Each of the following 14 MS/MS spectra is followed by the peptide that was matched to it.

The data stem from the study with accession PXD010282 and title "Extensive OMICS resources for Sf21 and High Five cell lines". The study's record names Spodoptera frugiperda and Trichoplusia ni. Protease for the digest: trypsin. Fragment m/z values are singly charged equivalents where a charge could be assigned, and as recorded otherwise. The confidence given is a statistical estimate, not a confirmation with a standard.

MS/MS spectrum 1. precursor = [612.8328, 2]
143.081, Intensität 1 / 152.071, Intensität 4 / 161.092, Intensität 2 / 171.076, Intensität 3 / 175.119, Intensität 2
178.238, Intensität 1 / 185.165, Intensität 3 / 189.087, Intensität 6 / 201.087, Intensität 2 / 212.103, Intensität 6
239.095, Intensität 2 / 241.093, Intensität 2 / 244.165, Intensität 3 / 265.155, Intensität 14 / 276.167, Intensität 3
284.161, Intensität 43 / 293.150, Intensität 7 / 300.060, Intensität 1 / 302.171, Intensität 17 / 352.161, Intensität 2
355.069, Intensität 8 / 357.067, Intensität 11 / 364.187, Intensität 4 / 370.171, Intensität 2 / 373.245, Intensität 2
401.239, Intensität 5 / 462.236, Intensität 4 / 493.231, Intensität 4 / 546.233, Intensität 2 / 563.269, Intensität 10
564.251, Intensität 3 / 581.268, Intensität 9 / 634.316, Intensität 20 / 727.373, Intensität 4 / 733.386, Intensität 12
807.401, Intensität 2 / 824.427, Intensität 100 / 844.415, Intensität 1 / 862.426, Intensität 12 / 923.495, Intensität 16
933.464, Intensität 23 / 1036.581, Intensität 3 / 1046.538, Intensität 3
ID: STIVPNPNSAPK - good
Chemical formula: C53H89N15O18
Share of listed intensity explained: 59%
Bond coverage: 5 of 11
Measured neutral mass: 1223.651 Da
Ions assigned:
ion	m/z
a2	161.092
b2-18	171.076
b2	189.087
internal PN	212.103
y2	244.165
b3-18	284.161
b3	302.171
y7^2	364.187
internal PNSA	370.171
a4	373.245
b4	401.239
internal PNPNSA	581.268
y7	727.373
y8-17	807.401
y8	824.427
y9	923.495
y10	1036.581

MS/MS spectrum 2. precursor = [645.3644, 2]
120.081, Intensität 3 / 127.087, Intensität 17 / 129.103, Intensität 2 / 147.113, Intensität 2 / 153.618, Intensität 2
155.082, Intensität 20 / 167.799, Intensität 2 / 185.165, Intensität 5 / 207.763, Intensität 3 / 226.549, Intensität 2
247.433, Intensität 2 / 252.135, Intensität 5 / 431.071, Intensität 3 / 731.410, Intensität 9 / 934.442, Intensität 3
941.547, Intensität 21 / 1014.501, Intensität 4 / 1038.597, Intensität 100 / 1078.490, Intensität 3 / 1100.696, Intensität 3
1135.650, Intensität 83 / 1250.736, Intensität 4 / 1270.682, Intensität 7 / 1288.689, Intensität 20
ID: GPPPPLPSSATLR - good
Chemical formula: C58H96N16O17
Share of listed intensity explained: 78%
Bond coverage: 4 of 12
Measured neutral mass: 1288.714 Da
Ions assigned:
ion	m/z
a2	127.087
b2	155.082
b3	252.135
y7	731.410
y9	941.547
y10	1038.597
y11	1135.650

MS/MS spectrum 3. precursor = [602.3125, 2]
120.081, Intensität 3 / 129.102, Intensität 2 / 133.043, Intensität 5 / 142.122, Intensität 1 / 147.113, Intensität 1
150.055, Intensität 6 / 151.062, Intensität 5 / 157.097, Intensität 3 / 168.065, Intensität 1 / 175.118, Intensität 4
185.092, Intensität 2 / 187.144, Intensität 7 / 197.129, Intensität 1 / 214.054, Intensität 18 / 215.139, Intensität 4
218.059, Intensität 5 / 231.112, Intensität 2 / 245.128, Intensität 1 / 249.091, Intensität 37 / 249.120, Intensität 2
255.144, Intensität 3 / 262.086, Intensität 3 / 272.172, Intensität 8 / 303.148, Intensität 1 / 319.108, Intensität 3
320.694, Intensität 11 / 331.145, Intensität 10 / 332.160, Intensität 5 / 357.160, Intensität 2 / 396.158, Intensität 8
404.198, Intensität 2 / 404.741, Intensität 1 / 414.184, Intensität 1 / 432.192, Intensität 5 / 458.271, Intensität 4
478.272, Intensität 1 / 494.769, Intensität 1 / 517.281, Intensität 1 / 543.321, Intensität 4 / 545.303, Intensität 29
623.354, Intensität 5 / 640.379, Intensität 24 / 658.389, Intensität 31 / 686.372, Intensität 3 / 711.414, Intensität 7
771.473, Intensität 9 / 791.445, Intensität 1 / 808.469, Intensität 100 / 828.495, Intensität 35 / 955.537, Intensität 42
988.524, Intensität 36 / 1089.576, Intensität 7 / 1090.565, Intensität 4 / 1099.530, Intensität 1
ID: TM[+15.9949]FPAPPLSAR - firm
Chemical formula: C54H86N14O15S
Share of listed intensity explained: 49%
Bond coverage: 6 of 10
Measured neutral mass: 1202.610 Da
Ions assigned:
ion	m/z
imm(F)	120.081
y1	175.118
b2-64	185.092
internal FP	245.128
b2	249.091
y6^2	320.694
b3-64	332.160
b3	396.158
y8^2	404.741
y9^2	478.272
y5	543.321
y6-17	623.354
y6	640.379
y7	711.414
y8-17	791.445
y8	808.469
y9	955.537

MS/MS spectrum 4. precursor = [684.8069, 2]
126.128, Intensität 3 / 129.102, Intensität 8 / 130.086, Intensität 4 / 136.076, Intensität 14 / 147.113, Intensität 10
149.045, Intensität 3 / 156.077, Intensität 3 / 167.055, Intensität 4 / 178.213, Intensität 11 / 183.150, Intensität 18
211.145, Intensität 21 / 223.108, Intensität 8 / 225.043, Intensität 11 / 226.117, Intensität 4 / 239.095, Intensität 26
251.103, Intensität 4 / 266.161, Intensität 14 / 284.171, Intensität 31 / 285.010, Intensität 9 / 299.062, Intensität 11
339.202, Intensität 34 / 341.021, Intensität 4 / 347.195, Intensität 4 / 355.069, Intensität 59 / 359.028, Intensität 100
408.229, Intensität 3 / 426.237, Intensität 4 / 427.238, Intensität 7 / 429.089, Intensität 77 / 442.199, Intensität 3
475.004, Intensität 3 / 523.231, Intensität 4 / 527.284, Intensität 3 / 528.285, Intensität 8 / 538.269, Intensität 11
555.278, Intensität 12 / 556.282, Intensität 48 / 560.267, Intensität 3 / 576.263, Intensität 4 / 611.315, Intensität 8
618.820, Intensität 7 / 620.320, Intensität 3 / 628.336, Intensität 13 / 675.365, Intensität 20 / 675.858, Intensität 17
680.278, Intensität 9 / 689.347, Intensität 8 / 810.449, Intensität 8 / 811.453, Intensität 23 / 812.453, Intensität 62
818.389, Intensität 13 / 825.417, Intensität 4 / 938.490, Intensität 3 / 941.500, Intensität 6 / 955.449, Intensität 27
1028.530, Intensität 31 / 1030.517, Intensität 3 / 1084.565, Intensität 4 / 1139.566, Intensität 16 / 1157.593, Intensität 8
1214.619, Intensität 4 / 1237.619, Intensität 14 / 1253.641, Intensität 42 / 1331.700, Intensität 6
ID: YSYHEINDAEK - good
Chemical formula: C60H85N15O22
Share of listed intensity explained: 11%
Bond coverage: 7 of 10
Measured neutral mass: 1367.599 Da
Ions assigned:
ion	m/z
y1-18	129.102
y1-17	130.086
imm(Y)	136.076
y1	147.113
a2	223.108
b2	251.103
y3	347.195
y5	576.263
y6	689.347
y7	818.389
y8	955.449

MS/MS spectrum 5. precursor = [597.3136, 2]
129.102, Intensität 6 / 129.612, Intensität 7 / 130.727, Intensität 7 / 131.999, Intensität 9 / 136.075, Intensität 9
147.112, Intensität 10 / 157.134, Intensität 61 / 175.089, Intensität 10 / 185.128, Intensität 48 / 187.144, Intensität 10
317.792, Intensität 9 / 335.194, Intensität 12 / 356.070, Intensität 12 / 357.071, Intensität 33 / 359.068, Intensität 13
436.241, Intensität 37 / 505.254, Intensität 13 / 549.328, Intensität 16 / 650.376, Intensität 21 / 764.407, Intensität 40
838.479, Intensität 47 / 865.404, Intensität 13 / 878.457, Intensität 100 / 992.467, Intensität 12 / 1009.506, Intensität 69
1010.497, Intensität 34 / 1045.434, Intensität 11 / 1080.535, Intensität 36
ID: LAMNNTITSTK - firm
Chemical formula: C49H88N14O18S
Share of listed intensity explained: 68%
Bond coverage: 9 of 10
Measured neutral mass: 1192.613 Da
Ions assigned:
ion	m/z
y1-18	129.102
y1	147.112
a2	157.134
b2	185.128
y3	335.194
y4	436.241
y9^2	505.254
y5	549.328
y6	650.376
y7	764.407
y8	878.457
y9-17	992.467
y9	1009.506
y10	1080.535

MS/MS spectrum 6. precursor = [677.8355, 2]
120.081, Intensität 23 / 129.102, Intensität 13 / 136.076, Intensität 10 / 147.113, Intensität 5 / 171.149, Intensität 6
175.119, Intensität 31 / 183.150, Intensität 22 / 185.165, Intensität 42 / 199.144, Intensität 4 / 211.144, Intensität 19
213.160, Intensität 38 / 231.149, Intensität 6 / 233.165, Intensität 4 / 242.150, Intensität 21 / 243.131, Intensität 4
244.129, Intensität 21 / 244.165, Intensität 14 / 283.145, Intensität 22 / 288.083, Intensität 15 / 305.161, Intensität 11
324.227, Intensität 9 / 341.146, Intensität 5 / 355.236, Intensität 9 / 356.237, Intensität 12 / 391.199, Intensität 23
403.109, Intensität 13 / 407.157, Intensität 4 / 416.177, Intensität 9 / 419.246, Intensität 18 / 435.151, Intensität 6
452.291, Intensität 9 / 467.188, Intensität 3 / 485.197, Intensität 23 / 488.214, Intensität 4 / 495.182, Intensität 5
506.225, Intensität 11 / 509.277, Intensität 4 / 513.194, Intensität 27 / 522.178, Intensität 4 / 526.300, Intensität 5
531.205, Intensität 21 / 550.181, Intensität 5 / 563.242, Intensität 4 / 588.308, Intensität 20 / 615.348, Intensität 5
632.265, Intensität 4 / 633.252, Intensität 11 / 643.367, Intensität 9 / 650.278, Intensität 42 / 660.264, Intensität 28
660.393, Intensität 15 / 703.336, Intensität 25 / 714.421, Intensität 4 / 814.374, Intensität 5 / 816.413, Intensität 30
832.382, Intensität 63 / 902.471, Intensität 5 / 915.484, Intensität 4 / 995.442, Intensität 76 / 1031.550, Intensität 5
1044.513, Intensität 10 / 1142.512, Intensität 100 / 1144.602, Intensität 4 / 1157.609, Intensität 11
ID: VLFYEDGNLER - firm
Chemical formula: C61H91N15O20
Share of listed intensity explained: 42%
Bond coverage: 6 of 10
Measured neutral mass: 1353.656 Da
Ions assigned:
ion	m/z
imm(F)	120.081
imm(Y)	136.076
y1	175.119
a2	185.165
b2	213.160
y9-17^2	563.242
y5	588.308
y6	703.336
y7-18	814.374
y7	832.382
y8	995.442
y9	1142.512

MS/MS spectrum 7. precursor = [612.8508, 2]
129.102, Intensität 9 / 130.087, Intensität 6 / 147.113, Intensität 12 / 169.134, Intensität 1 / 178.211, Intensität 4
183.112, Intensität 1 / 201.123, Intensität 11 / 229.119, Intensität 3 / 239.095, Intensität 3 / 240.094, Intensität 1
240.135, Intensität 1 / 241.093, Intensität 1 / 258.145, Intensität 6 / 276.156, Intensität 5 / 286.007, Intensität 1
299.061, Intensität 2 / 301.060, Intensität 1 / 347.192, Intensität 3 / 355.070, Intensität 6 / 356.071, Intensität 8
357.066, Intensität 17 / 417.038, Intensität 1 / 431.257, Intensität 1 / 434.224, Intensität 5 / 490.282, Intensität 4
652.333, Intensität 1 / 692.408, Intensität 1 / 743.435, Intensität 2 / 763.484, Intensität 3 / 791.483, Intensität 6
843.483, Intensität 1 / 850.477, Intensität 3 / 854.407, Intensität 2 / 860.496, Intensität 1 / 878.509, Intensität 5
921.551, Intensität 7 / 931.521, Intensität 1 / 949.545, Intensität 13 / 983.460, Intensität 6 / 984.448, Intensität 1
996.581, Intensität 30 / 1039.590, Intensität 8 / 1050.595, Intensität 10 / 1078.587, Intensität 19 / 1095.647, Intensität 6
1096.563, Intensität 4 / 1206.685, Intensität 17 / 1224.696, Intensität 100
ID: EVPRPLVSAEK - firm
Chemical formula: C54H93N15O17
Share of listed intensity explained: 73%
Bond coverage: 8 of 10
Measured neutral mass: 1223.687 Da
Ions assigned:
ion	m/z
y1-18	129.102
y1-17	130.087
y1	147.113
a2	201.123
b2	229.119
y2-18	258.145
y2	276.156
y3	347.192
y4	434.224
y9-17^2	490.282
b6	692.408
y7	743.435
a7	763.484
b7	791.483
b8-18	860.496
b8	878.509
a9	921.551
b9	949.545
y9	996.581
a10	1050.595
b10	1078.587
y10	1095.647
prec	1224.696

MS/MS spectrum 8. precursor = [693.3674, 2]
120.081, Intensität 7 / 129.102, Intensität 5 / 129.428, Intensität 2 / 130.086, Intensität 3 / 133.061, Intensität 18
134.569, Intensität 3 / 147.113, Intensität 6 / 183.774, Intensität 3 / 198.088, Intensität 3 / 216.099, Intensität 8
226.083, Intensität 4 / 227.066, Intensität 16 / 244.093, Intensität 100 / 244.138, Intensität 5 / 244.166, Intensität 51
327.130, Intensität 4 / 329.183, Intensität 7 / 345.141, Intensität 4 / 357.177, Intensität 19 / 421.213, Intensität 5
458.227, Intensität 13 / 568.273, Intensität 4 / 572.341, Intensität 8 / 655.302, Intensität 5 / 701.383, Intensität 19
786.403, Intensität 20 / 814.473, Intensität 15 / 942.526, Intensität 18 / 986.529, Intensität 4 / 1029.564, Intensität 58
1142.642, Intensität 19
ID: DQLSQLESQIPK - firm
Chemical formula: C59H100N16O22
Share of listed intensity explained: 83%
Bond coverage: 8 of 11
Measured neutral mass: 1384.720 Da
Ions assigned:
ion	m/z
y1-18	129.102
y1-17	130.086
y1	147.113
a2	216.099
b2-18	226.083
b2-17	227.066
b2	244.093
y2	244.166
internal ESQ-18	327.130
a3	329.183
internal ESQ	345.141
b3	357.177
internal SQLE	458.227
y5	572.341
y6	701.383
y7	814.473
y8	942.526
y9	1029.564
y10	1142.642

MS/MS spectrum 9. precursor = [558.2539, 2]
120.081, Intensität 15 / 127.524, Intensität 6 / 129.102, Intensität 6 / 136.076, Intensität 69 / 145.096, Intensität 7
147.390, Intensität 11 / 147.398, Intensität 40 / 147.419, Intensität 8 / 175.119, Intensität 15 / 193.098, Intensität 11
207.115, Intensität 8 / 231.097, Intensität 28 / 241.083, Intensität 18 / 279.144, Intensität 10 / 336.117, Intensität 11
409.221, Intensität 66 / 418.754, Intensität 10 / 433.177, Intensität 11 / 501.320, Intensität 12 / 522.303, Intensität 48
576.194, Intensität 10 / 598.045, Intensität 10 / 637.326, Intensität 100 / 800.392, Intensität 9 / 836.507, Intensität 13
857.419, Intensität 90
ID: EEGYDISFR - firm
Chemical formula: C49H70N12O18
Share of listed intensity explained: 74%
Bond coverage: 6 of 8
Measured neutral mass: 1114.493 Da
Ions assigned:
ion	m/z
imm(F)	120.081
imm(Y)	136.076
y1	175.119
a2	231.097
b2-18	241.083
internal GYD	336.117
y3	409.221
y4	522.303
b5-18	576.194
y5	637.326
y6	800.392
y7	857.419

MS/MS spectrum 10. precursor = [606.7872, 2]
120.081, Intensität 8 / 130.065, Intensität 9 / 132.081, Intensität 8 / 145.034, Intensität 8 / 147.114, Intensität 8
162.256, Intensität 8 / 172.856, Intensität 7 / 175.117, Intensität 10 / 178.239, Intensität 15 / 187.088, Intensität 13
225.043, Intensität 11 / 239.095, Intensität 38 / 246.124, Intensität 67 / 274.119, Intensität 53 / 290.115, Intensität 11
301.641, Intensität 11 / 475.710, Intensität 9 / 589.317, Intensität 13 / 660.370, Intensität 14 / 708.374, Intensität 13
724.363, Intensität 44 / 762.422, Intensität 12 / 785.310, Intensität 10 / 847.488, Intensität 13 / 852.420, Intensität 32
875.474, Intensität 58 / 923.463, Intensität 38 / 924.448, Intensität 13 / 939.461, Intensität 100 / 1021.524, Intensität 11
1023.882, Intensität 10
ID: SWSQSTIM[+15.9949]TR - good
Chemical formula: C50H81N15O18S
Share of listed intensity explained: 45%
Bond coverage: 4 of 9
Measured neutral mass: 1211.560 Da
Ions assigned:
ion	m/z
y1	175.117
a2	246.124
b2	274.119
y6	724.363
y7	852.420
y8	939.461

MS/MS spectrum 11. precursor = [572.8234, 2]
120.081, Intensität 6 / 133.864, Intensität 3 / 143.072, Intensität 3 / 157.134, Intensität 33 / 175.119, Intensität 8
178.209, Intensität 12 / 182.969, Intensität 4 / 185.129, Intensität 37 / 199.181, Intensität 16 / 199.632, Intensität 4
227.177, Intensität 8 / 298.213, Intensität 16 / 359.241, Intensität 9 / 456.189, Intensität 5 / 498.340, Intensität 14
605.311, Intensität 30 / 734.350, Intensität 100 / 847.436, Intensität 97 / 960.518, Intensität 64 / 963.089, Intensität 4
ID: ALLLEMDALR - firm
Chemical formula: C50H89N13O15S
Share of listed intensity explained: 89%
Bond coverage: 6 of 9
Measured neutral mass: 1143.632 Da
Ions assigned:
ion	m/z
a2	157.134
y1	175.119
b2	185.129
internal LL-28	199.181
internal LL	227.177
b3	298.213
y3	359.241
y5	605.311
y6	734.350
y7	847.436
y8	960.518

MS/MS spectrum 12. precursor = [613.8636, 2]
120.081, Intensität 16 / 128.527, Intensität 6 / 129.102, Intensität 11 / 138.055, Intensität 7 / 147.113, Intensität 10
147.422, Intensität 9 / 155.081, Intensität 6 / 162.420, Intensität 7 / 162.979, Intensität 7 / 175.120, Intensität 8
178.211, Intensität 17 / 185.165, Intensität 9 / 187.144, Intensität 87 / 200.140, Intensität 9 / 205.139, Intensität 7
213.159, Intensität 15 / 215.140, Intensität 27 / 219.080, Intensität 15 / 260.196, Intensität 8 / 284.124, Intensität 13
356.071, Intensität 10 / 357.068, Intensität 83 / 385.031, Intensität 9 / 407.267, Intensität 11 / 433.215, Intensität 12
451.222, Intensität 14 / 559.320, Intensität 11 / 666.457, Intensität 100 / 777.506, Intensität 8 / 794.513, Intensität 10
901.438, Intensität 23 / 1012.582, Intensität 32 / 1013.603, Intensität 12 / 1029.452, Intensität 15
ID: TIAM[+15.9949]QPPLVIK - firm
Chemical formula: C56H99N13O15S
Share of listed intensity explained: 54%
Bond coverage: 5 of 10
Measured neutral mass: 1225.713 Da
Ions assigned:
ion	m/z
y1-18	129.102
y1	147.113
internal LV-28	185.165
a2	187.144
internal LV	213.159
b2	215.140
internal AM[+15.9949]	219.080
y2	260.196
internal PPLV	407.267
b4	433.215
y6	666.457
y7	794.513
y9	1012.582

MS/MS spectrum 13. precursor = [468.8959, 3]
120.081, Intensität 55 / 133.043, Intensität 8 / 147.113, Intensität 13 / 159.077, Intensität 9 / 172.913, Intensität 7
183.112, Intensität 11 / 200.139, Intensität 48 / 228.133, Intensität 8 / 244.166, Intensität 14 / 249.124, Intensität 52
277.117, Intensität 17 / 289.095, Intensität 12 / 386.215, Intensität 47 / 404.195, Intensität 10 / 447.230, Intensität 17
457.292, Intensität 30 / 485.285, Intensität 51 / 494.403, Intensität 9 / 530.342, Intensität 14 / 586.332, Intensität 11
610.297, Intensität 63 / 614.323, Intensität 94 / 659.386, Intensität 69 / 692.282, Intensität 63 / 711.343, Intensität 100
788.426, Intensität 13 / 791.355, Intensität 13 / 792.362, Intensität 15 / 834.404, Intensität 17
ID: RAASVEVC[+57.0215]QC[+57.0215]PK - firm
Chemical formula: C56H97N19O19S2
Share of listed intensity explained: 40%
Bond coverage: 7 of 11
Measured neutral mass: 1403.666 Da
Ions assigned:
ion	m/z
imm(C(cam))	133.043
y1	147.113
y2	244.166
b4	386.215
y3	404.195
a5	457.292
b5	485.285
a6	586.332
b6	614.323
y5	692.282
y6	791.355

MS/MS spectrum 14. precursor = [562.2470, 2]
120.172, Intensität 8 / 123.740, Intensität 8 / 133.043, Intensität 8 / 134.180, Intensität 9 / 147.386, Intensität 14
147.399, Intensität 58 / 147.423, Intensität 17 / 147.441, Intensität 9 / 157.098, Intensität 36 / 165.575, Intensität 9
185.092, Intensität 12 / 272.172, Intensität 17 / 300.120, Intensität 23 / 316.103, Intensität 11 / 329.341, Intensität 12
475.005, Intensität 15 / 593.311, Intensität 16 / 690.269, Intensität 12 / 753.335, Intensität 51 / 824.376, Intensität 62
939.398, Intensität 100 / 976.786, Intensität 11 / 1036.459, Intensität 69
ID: SPDAC[+57.0215]SMSLR - firm
Chemical formula: C43H74N14O17S2
Share of listed intensity explained: 64%
Bond coverage: 5 of 9
Measured neutral mass: 1122.479 Da
Ions assigned:
ion	m/z
imm(C(cam))	133.043
a2	157.098
b2	185.092
b3	300.120
y5	593.311
y6	753.335
y7	824.376
y8	939.398
y9	1036.459